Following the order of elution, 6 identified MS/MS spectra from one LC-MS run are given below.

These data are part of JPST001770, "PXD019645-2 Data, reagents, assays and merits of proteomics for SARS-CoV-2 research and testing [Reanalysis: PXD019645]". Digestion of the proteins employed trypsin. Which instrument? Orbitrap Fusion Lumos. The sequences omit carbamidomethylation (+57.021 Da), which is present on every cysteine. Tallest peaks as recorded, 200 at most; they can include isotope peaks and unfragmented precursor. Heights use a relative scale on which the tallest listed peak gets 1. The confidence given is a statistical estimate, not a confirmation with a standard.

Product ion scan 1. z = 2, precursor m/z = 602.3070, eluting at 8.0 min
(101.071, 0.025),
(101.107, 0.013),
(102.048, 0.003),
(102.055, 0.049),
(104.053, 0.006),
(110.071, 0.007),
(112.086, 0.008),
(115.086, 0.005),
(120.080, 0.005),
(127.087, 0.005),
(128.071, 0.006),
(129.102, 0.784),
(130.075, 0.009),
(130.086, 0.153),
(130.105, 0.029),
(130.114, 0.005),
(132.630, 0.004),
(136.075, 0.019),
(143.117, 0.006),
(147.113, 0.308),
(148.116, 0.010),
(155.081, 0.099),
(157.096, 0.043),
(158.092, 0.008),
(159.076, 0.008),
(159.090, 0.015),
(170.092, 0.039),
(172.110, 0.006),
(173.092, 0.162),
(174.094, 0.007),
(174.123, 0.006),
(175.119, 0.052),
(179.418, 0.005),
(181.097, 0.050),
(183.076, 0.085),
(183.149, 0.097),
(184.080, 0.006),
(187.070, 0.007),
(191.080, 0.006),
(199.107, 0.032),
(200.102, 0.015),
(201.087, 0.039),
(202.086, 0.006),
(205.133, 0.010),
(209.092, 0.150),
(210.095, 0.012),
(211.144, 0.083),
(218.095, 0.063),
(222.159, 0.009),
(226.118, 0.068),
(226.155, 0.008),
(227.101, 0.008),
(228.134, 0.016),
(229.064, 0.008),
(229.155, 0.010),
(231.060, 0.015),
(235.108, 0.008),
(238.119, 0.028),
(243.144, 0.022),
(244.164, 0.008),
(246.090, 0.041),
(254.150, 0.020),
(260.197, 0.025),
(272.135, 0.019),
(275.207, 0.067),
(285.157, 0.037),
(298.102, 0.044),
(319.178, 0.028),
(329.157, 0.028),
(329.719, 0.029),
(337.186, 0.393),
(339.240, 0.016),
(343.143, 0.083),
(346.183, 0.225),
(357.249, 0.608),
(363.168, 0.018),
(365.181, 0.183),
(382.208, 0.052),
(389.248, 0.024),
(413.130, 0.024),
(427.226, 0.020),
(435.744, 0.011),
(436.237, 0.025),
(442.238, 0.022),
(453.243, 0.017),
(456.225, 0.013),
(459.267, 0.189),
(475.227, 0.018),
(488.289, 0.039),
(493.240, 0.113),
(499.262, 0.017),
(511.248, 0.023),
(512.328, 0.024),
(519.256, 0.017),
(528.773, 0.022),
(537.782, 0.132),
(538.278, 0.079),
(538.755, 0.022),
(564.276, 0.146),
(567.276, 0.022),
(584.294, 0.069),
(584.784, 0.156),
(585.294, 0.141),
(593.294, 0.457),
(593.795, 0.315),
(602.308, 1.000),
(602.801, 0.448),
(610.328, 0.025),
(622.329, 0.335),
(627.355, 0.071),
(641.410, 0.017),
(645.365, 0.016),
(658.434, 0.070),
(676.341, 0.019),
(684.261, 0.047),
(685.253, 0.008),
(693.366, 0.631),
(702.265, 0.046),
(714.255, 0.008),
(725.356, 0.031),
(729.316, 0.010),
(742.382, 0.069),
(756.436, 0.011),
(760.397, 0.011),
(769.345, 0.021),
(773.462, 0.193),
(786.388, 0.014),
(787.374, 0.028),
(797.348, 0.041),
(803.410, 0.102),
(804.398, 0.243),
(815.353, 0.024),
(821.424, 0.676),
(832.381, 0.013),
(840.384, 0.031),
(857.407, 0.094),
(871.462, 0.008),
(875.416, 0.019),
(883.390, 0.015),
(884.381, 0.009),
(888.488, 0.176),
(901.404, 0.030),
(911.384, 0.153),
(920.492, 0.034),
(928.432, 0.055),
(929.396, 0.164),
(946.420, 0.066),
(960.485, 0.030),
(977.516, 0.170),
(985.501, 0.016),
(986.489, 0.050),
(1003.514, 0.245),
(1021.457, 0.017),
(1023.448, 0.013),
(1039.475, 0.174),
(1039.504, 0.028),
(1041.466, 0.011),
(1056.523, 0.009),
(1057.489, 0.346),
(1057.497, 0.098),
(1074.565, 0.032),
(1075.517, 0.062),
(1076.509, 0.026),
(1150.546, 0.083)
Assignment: EPGVQAYIGNR, probability 0.99
Calculated monoisotopic mass: 1202.6044 Da
Cleavages seen: 9 of 10
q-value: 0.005
Stretches of unproven order: G9-N10
Annotation: 101.07 imm Q; 102.06 a1; 112.09 imm R-NH3; 136.08 imm Y; 158.09 y1-NH3; 175.12 y1; 199.11 a2; 209.09 b2-H2O; 210.10 b2-H2O+i; 227.10 b2; 254.15 int PGV; 272.14 y2-NH3; 285.16 int GVQ; 329.16 y3-NH3; 346.18 y3; 363.17 int QAY; 365.18 b4-H2O; 382.21 int PGVQ; 442.24 y4-NH3; 453.24 int PGVQA; 459.27 y4; 493.24 b5-H2O; 511.25 b5; 537.78 y10²⁺; 564.28 b6-H2O; 602.31 p²⁺; 622.33 y5; 676.34 y6-NH3; 693.37 y6; 804.40 y7-NH3; 821.42 y7; 920.49 y8; 960.49 y9-NH3; 977.52 y9; 1074.57 y10

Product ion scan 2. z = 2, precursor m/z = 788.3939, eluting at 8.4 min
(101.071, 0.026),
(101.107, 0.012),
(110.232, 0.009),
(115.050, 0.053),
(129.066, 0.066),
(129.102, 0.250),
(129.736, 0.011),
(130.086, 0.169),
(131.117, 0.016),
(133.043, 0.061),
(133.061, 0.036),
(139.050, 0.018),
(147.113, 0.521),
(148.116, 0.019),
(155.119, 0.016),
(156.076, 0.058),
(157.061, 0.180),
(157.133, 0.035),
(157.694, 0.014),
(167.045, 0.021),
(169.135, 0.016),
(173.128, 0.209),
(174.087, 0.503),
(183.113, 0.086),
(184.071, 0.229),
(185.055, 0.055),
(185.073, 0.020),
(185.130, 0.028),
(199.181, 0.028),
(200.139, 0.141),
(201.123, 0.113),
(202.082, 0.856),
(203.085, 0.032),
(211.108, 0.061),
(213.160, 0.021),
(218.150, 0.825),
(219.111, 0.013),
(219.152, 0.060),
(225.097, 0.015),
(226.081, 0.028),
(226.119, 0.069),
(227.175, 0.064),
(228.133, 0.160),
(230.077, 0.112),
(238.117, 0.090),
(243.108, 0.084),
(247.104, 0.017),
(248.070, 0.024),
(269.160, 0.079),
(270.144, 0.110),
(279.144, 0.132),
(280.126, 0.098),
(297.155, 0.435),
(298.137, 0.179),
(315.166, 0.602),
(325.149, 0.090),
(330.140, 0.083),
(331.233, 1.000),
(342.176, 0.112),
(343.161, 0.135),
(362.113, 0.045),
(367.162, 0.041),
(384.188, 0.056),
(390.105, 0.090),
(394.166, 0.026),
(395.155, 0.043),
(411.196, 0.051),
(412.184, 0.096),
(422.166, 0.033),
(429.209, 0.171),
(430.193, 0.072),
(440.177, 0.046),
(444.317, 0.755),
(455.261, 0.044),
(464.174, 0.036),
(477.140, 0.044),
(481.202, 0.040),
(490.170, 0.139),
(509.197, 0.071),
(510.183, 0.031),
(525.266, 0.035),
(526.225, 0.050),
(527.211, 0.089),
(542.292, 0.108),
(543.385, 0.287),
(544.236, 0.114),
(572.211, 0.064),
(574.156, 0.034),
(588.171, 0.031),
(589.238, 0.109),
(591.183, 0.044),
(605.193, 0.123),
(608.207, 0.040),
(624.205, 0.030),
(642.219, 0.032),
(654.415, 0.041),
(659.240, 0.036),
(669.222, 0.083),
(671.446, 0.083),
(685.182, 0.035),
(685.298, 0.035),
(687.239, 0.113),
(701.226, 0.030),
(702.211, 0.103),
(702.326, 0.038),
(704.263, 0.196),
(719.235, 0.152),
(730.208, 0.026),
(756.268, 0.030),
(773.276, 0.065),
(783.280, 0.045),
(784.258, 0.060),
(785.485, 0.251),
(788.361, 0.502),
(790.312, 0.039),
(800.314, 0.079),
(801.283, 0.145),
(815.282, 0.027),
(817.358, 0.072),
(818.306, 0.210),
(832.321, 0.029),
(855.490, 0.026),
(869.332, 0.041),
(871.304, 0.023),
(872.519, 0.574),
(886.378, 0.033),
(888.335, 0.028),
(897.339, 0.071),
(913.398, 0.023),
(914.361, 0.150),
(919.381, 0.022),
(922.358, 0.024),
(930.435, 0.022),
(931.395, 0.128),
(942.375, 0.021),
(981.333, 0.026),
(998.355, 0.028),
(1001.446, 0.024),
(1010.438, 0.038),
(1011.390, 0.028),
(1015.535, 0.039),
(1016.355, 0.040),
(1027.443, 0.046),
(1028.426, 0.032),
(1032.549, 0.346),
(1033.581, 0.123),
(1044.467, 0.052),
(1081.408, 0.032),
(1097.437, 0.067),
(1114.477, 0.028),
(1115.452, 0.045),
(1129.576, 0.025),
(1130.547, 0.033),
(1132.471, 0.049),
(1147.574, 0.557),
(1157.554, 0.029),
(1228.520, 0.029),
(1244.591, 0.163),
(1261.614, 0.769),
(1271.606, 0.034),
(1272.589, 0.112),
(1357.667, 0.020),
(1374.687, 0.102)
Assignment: NSLNDCSNQVILAK, probability 0.99
Calculated monoisotopic mass: 1574.7723 Da
Cleavages seen: 12 of 13
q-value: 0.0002
Stretches of unproven order: N1-S2
Annotation: 101.07 imm Q; 101.11 imm K; 129.10 y1-H2O; 130.09 y1-NH3; 133.04 imm C(cam); 147.11 y1; 148.12 y1+i; 157.13 int LA-CO; 174.09 a2; 184.07 b2-H2O; 185.06 b2-NH3; 185.07 b2-H2O+i; 185.13 int LA; 199.18 int IL-CO; 200.14 y2-H2O; 201.12 y2-NH3; 202.08 b2; 203.09 b2+i; 213.16 int VI; 218.15 y2; 219.15 y2+i; 227.18 int IL; 228.13 int LN; 230.08 int ND; 243.11 int NQ; 248.07 int CS; 297.16 b3-H2O; 298.14 b3-NH3; 315.17 b3; 330.14 int SNQ; 331.23 y3; 342.18 int NQV; 343.16 int LND; 362.11 int CSN; 390.11 int NDC; 411.20 b4-H2O; 412.18 b4-NH3; 429.21 b4; 430.19 int SLND; 444.32 y4; 455.26 int NQVI; 477.14 int NDCS; 490.17 int CSNQ; 526.23 b5-H2O; 527.21 b5-NH3; 543.39 y5; 544.24 b5; 654.42 y6-NH3; 671.45 y6; 687.24 b6-NH3; 704.26 b6; 785.49 y7; 855.49 y8-NH3; 872.52 y8; 1032.55 y9; 1130.55 y10-NH3; 1132.47 b10; 1147.57 y10; 1228.52 b11-NH3; 1244.59 y11-NH3; 1261.61 y11; 1357.67 y12-NH3

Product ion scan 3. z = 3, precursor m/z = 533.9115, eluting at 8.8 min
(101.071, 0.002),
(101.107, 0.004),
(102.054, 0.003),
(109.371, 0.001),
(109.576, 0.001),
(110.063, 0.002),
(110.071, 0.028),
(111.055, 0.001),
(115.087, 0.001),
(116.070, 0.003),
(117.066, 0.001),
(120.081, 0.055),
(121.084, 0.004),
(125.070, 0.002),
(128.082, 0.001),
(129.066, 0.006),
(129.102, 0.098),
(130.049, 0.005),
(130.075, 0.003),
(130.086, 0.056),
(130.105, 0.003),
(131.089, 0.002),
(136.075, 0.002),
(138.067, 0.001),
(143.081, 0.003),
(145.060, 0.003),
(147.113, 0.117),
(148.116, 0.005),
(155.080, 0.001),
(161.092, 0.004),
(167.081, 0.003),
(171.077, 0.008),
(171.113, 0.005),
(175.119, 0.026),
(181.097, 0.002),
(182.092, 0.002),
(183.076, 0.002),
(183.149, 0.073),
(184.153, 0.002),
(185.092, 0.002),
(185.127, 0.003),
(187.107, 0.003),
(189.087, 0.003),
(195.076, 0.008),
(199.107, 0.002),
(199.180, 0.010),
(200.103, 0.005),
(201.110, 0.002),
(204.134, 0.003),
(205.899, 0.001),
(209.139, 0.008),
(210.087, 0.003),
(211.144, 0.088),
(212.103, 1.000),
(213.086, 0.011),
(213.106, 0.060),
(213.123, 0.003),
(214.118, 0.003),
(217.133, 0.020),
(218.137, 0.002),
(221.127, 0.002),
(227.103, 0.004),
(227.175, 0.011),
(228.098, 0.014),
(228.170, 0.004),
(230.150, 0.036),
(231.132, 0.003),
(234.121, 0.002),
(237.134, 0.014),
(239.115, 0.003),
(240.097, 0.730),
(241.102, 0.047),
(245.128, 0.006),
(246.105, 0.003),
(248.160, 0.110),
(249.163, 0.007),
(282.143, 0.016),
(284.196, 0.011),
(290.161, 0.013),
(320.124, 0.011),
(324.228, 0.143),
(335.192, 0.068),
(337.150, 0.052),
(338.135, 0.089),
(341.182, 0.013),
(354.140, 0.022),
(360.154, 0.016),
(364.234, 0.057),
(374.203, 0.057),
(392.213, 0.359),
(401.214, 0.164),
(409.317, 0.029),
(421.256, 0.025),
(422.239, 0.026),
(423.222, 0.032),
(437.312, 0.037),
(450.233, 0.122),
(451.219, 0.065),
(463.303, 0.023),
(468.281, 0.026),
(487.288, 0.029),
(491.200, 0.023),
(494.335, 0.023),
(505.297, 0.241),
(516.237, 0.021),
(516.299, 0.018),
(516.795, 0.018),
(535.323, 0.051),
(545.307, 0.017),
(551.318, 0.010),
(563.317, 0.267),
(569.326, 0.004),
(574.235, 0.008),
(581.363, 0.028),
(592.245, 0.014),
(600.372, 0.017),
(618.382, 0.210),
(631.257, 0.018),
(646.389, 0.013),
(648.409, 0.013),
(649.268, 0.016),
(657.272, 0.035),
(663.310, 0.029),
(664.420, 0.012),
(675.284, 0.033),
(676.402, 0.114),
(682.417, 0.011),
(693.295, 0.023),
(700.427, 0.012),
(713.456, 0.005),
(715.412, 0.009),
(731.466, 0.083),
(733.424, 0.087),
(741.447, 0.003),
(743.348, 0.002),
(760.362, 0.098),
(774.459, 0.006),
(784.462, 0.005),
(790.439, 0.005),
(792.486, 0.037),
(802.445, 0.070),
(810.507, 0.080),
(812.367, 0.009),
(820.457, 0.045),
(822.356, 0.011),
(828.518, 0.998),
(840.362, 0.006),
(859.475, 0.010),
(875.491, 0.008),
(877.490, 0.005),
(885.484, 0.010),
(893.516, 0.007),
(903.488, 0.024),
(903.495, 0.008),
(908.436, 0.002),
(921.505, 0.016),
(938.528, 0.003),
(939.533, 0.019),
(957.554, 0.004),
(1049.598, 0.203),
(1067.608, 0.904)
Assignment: [Acetyl]-SSHHTTFPFDPER, probability 0.90
Calculated monoisotopic mass: 1598.7114 Da
Cleavages seen: 10 of 12
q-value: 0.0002
Stretches of unproven order: S2-H3, P11-E12
Annotation: 102.05 a1; 110.07 imm H; 120.08 imm F; 121.08 imm F+i; 130.05 b1; 175.12 y1; 189.09 a2; 201.11 y3²⁺; 246.11 b4²⁺; 354.14 b3; 401.21 y3; 491.20 b4; 516.24 y4; 574.24 b5-H2O; 592.25 b5; 663.31 y5; 675.28 b6-H2O; 693.30 b6; 760.36 y6; 812.37 a7; 822.36 b7-H2O; 840.36 b7

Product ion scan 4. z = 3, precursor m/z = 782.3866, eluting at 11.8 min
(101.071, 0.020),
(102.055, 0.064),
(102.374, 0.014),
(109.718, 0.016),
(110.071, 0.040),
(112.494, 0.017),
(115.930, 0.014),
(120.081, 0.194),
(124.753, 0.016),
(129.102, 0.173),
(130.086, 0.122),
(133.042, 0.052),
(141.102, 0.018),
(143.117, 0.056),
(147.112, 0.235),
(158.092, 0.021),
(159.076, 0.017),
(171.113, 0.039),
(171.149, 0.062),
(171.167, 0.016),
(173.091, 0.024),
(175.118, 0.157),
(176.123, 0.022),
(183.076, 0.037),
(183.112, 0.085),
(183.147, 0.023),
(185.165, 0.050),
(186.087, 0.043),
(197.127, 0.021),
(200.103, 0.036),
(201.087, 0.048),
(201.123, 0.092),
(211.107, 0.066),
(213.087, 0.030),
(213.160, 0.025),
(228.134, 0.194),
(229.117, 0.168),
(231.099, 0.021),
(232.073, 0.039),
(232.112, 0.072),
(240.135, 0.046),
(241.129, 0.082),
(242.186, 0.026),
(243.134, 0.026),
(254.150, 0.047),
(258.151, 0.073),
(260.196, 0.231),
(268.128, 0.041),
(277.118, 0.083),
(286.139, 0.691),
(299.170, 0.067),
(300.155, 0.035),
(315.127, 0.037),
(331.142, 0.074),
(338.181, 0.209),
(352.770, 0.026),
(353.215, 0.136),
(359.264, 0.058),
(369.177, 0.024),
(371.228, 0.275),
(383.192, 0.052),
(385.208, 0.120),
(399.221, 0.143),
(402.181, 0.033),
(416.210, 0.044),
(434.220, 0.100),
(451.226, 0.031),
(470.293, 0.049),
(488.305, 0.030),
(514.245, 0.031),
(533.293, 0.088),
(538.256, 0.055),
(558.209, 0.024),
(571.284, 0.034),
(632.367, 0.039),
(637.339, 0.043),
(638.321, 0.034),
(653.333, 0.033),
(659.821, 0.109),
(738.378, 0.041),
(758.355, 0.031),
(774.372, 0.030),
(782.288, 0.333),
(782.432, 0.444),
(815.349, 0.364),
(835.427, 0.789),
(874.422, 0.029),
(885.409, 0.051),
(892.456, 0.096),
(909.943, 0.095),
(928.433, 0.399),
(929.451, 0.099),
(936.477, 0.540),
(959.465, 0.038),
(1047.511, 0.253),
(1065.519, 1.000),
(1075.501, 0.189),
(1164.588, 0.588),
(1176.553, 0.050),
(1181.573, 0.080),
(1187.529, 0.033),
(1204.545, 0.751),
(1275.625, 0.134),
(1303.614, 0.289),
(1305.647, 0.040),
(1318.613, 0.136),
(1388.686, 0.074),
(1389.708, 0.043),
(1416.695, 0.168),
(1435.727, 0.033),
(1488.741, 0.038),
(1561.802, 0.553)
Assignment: LNAEVACVAVHDESAFVVGTEK, probability 0.99
Calculated monoisotopic mass: 2344.1369 Da
Cleavages seen: 13 of 21
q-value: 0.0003
Stretches of unproven order: L1-N2, A9-V10, D12-F16, G19-E21
Annotation: 102.06 imm E; 110.07 imm H; 120.08 imm F; 129.10 y1-H2O; 130.09 y1-NH3; 133.04 imm C(cam); 147.11 y1; 211.11 b2-NH3; 228.13 b2; 299.17 b3; 416.21 y4-H2O; 434.22 y4; 533.29 y5; 632.37 y6; 659.82 y12²⁺; 758.36 b7; 874.42 y16²⁺; 909.94 y17²⁺; 959.47 y18²⁺; 1164.59 b11; 1181.57 y11; 1318.61 y12; 1488.74 y14

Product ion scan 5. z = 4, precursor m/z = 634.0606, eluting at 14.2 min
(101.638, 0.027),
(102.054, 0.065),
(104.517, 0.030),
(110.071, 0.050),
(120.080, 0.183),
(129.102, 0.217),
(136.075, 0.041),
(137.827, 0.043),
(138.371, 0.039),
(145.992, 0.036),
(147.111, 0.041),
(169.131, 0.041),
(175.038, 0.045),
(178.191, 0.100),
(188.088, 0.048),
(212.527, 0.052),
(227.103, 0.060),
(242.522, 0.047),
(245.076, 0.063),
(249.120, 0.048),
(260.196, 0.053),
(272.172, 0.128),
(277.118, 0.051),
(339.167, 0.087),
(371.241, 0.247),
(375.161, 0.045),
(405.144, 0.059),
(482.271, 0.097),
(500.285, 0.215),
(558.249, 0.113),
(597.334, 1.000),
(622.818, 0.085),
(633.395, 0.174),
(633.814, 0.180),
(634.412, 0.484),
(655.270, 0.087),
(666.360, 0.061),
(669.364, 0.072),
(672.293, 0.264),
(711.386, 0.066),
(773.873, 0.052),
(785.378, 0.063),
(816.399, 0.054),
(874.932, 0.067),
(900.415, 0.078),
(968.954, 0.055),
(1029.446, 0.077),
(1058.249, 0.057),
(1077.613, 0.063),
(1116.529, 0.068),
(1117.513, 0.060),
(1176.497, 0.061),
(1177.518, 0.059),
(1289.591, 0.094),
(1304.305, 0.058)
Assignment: KGGEADNLDEFLKEFENPEVPR, probability 0.99
Calculated monoisotopic mass: 2532.2132 Da
Cleavages seen: 14 of 21
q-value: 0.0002
Stretches of unproven order: K1-D6, F15-E16, P21-R22
Annotation: 102.05 imm E; 120.08 imm F; 227.10 int PE; 245.08 int DE; 272.17 y2; 277.12 int EF; 371.24 y3; 482.27 y4-H2O; 500.29 y4; 558.25 b6; 597.33 y5; 622.82 y10²⁺; 655.27 b7-NH3; 672.29 b7; 711.39 y6; 773.87 b14²⁺; 785.38 b8; 874.93 y14²⁺; 900.42 b9; 968.95 b17²⁺; 1029.45 b10; 1116.53 y9; 1176.50 b11; 1289.59 b12

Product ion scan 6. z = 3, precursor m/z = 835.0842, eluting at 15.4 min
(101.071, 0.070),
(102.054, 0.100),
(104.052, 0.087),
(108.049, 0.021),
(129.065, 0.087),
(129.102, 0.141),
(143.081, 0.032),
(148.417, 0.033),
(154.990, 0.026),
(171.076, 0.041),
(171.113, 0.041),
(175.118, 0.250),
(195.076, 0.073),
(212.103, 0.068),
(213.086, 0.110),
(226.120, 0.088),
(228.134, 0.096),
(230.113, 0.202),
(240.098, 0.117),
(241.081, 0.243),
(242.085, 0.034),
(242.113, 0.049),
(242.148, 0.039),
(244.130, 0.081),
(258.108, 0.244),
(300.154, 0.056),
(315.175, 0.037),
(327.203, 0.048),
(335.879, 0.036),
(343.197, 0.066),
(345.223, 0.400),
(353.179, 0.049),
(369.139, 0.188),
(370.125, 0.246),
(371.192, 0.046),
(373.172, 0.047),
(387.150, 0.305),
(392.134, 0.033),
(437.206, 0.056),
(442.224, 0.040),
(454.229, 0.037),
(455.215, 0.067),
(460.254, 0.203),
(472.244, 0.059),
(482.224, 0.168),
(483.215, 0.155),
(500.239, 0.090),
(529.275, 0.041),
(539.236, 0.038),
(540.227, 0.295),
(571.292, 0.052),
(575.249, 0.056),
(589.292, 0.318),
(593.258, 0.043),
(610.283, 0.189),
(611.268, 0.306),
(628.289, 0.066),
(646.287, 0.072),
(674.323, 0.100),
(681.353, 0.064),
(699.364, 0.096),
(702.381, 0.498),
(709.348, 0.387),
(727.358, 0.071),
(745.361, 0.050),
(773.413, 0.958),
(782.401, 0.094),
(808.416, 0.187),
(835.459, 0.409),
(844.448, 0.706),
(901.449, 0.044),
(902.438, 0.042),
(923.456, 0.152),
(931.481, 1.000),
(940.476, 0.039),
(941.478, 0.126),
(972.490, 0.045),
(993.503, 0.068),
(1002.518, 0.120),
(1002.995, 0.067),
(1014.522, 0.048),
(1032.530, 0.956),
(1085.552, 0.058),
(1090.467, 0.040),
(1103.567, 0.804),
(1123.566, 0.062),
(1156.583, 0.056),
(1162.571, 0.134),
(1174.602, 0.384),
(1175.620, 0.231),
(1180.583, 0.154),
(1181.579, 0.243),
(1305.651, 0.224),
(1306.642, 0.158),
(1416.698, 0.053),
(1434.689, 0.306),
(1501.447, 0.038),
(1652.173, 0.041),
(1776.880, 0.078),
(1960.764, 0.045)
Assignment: QEELGAVVDKEMAATSAAIEDAVR, probability 0.99
Calculated monoisotopic mass: 2502.2272 Da
Cleavages seen: 18 of 23
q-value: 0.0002
Stretches of unproven order: Q1-E2, G5-A6, V8-K10, A22-V23
Annotation: 101.07 a1; 102.05 imm E; 104.05 imm M; 129.07 int GA; 143.08 int AA; 171.11 int LG; 175.12 y1; 228.13 int GAV; 230.11 a2; 240.10 b2-H2O; 241.08 b2-NH3; 242.09 b2-NH3+i; 242.15 int LGA; 244.13 int DK; 258.11 b2; 300.15 int ELG; 327.20 int GAVV; 343.20 int VDK; 345.22 y3; 369.14 b3-H2O; 370.13 b3-NH3; 371.19 int ELGA; 373.17 int DKE; 387.15 b3; 460.25 y4; 482.22 b4-H2O; 500.24 b4; 540.23 b5-NH3; 589.29 y5; 610.28 b6-H2O; 611.27 b6-NH3; 628.29 b6; 699.36 a7; 702.38 y6; 709.35 b7-H2O; 727.36 b7; 773.41 y7; 808.42 b8-H2O; 844.45 y8; 931.48 y9; 993.50 y20-H2O²⁺; 1014.52 y10-H2O; 1032.53 y10; 1085.55 y11-H2O; 1103.57 y11; 1123.57 y22²⁺; 1156.58 y12-H2O; 1174.60 y12; 1180.58 b11-H2O; 1305.65 y13; 1306.64 y13+i; 1434.69 y14; 1776.88 y17